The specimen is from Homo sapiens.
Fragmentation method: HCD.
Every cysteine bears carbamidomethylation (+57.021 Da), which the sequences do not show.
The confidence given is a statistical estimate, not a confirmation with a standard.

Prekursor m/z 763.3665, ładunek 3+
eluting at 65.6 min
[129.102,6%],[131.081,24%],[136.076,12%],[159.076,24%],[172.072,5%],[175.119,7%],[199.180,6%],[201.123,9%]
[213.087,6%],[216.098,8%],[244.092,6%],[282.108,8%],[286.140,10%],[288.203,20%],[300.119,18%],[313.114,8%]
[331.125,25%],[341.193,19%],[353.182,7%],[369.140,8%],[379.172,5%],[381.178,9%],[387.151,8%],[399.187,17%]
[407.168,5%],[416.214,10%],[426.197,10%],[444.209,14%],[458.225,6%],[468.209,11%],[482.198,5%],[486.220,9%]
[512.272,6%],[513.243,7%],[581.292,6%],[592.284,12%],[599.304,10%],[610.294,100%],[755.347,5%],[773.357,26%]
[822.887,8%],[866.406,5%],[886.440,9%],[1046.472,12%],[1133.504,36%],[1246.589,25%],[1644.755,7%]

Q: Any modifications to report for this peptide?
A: No modification to report.

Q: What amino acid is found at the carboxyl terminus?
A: Residue: lysine (K).

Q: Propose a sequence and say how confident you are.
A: SAGDLLSPDSVLSCLYPGDHGK
Estimated probability: 99%

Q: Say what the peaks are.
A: 341.193 = y3, 513.243 = y5, 610.294 = y6, 773.357 = y7, 886.440 = y8, 1046.472 = y9, 1133.504 = y10, 1246.589 = y11, 1644.755 = y15, 822.887 = y15++, 866.406 = y16++, 159.076 = b2, 216.098 = b3, 331.125 = b4, 444.209 = b5, 129.102 = y1-H2O, 592.284 = y6-H2O, 755.347 = y7-H2O, 313.114 = b4-H2O, 426.197 = b5-H2O, 131.081 = a2, 416.214 = a5, 201.123 = internal LS, 213.087 = internal PD, 244.092 = internal AGD, 282.108 = internal SPD-H2O, 286.140 = internal GDL, 300.119 = internal SPD, 387.151 = internal SPDS, 399.187 = internal PDSV, 407.168 = internal PGDH, 512.272 = internal PDSVL, 599.304 = internal PDSVLS, 136.076 = imm. Y